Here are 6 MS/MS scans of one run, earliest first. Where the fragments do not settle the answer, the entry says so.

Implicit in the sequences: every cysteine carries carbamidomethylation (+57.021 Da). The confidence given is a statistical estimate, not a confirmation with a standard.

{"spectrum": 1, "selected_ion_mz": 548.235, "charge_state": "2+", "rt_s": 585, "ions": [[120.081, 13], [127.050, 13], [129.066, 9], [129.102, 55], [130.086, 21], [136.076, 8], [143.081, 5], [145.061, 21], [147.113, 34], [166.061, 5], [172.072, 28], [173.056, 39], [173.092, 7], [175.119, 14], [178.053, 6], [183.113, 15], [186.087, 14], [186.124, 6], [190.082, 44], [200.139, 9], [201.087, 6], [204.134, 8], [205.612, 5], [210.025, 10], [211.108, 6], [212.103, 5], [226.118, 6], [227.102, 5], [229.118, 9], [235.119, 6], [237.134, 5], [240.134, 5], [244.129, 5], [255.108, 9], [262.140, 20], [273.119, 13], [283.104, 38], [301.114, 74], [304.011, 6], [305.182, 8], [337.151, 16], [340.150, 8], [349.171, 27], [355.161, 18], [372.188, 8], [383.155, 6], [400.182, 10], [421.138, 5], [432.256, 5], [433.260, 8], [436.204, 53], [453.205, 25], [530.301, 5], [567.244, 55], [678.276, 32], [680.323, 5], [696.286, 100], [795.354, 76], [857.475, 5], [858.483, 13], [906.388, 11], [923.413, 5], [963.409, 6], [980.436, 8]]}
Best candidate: N(deam)GQVEMSSDK, probability 0.98
Calculated monoisotopic mass: 1094.4550 Da
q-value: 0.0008
Species: Homo sapiens
Fragment ions: 129.102 = y1-H2O, 130.086 = y1-NH3, 145.061 = a2, 147.113 = y1, 173.056 = b2, 186.087 = internal GQ, 211.108 = internal VE-H2O, 229.118 = internal VE, 244.129 = y2-H2O, 262.140 = y2, 273.119 = a3, 283.104 = b3-H2O, 301.114 = b3, 349.171 = y3, 372.188 = a4, 383.155 = b4-NH3, 400.182 = b4, 421.138 = internal MSSD, 436.204 = y4, 453.205 = y8-H2O++, 567.244 = y5, 678.276 = y6-H2O, 696.286 = y6, 795.354 = y7, 906.388 = y8-NH3, 923.413 = y8, 963.409 = y9-NH3, 980.436 = y9

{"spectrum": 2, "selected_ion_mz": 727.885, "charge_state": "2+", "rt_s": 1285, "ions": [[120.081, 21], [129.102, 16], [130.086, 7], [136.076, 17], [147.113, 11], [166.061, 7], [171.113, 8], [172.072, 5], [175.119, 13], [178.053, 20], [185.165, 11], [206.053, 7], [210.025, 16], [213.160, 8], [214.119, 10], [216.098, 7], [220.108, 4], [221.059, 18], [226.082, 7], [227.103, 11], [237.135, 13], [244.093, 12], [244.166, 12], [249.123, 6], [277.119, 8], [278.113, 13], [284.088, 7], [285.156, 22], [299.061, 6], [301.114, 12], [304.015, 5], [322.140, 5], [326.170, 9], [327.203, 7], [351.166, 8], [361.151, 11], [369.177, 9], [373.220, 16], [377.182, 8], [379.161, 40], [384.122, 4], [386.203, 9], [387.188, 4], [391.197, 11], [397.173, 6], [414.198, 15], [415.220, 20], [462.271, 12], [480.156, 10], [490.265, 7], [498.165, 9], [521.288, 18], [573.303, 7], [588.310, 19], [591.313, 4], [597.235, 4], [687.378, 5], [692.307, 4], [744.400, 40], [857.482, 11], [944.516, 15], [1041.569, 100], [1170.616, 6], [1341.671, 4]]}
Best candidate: IGNEPSLGVSQPTR, probability 0.99
Calculated monoisotopic mass: 1453.7525 Da
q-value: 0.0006
Species: Homo sapiens
Fragment ions: 171.113 = b2, 175.119 = y1, 285.156 = b3, 301.114 = internal GNE, 373.220 = y3, 386.203 = a4, 397.173 = b4-NH3, 414.198 = b4, 521.288 = y10++, 588.310 = y5, 687.378 = y6, 744.400 = y7, 857.482 = y8, 944.516 = y9, 1041.569 = y10, 1170.616 = y11, 1341.671 = y13

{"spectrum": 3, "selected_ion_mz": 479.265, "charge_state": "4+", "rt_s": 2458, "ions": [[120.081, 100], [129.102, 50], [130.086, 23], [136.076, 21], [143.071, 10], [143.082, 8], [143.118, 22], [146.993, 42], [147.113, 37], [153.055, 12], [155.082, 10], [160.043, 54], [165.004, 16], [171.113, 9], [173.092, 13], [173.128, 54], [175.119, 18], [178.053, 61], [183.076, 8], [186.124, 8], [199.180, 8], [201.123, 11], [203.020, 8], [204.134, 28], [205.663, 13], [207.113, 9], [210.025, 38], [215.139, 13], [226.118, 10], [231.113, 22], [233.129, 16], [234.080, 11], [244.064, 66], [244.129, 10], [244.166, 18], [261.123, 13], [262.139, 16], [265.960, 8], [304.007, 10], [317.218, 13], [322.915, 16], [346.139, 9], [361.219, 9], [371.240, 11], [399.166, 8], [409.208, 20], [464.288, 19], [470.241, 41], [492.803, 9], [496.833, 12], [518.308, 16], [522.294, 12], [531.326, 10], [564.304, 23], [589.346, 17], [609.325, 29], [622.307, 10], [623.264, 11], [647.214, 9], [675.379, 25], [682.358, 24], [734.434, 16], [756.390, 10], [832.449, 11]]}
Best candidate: AVPYLDKPPTPLHFYR, probability 0.30; or AVNFAM(ox)HELQLIRVEK, probability 0.05
The fragments do not clearly separate these candidates.
Fragment ions for the first candidate: 120.081 = immonium F, 136.076 = immonium Y, 143.118 = a2, 171.113 = b2, 175.119 = y1, 564.304 = y9++, 622.307 = y4, 832.449 = y6

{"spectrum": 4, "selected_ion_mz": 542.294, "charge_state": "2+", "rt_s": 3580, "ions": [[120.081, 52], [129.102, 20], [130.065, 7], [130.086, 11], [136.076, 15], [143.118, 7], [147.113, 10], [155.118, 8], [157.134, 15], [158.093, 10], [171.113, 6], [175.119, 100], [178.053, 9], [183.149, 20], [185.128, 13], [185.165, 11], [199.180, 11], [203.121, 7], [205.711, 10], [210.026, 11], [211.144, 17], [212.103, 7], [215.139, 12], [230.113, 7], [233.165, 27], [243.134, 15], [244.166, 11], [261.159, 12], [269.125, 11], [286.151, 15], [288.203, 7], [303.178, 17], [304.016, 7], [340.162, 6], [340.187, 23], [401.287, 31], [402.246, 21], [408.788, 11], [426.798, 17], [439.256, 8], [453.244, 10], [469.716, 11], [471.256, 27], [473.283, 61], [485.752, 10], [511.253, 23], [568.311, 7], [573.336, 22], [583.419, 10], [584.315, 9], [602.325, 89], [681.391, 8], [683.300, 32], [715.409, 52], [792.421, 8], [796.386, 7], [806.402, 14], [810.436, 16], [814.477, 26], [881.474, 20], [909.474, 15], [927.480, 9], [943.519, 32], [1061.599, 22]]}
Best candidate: LFLDGDILR plus a sodium ion in place of a proton (+21.982 Da), site not determined, probability 0.90
Fragment ions: 120.081 = immonium F, 158.093 = y1-NH3, 175.119 = y1, 233.165 = a2, 261.159 = b2, 288.203 = y2, 401.287 = y3, 485.752 = y8++, 511.253 = b4, 573.336 = y5, 683.300 = b6, 796.386 = b7, 806.402 = y7-NH3, 881.474 = a8, 909.474 = b8

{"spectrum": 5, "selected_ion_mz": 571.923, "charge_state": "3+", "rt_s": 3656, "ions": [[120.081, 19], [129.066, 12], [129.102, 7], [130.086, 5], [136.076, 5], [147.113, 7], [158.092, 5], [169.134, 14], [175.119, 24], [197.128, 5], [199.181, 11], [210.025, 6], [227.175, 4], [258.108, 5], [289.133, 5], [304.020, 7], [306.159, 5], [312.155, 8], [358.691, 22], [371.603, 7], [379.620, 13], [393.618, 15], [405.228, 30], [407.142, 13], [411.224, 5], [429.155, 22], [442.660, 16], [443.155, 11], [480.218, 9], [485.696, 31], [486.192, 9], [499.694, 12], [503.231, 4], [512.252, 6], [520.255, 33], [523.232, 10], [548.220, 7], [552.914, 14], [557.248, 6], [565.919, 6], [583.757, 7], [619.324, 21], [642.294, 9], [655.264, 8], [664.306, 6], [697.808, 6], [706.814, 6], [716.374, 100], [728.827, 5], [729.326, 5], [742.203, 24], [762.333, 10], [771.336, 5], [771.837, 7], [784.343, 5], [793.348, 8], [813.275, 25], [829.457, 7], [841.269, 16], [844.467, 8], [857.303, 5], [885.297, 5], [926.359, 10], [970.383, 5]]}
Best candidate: GAEEMETVIPVDVMR plus a calcium ion in place of two protons (+37.947 Da), site not determined, probability 0.90
Species: Homo sapiens
Fragment ions: 129.066 = b2, 158.092 = y1-NH3, 169.134 = internal PV-CO, 175.119 = y1, 197.128 = internal PV, 258.108 = b3, 289.133 = y2-NH3, 306.159 = y2, 312.155 = internal PVD, 358.691 = y6++, 405.228 = y3, 411.224 = internal PVDV, 503.231 = y4-NH3, 520.255 = y4, 552.914 = y14+++, 565.919 = prec-H2O+++, 619.324 = y5, 664.306 = y11++, 716.374 = y6, 728.827 = y12++, 729.326 = y12++ 13C, 784.343 = y13-H2O++, 793.348 = y13++, 829.457 = y7, 857.303 = a8, 885.297 = b8

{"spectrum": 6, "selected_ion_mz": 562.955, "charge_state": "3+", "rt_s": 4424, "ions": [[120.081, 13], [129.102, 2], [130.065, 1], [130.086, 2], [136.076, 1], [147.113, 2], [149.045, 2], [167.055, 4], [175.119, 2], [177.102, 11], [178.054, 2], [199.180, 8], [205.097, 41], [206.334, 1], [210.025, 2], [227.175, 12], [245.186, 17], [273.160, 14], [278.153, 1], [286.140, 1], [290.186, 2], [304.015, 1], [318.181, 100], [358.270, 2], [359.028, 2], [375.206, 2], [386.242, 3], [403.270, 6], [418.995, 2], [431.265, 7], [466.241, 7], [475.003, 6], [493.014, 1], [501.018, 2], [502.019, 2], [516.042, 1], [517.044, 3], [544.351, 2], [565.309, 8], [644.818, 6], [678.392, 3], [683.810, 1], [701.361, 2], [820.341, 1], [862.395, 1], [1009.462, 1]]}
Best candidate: DGLLPENTFIVGYAR with a sodium ion in place of a proton (+21.982 Da) (unlocalised), probability 0.75
Fragment ions: 120.081 = immonium F, 136.076 = immonium Y, 175.119 = y1, 286.140 = b3, 466.241 = y4, 565.309 = y5, 644.818 = y11++, 678.392 = y6, 701.361 = y12++, 862.395 = b8, 1009.462 = b9

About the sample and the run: Sample origin: Homo sapiens. Conditions of this sample: material: oocyte (single cell); time: germinal vesicle stage; treatment: none (immature). Peptides were produced with trypsin as the protease. How were the spectra acquired? On Q Exactive HF, using HCD.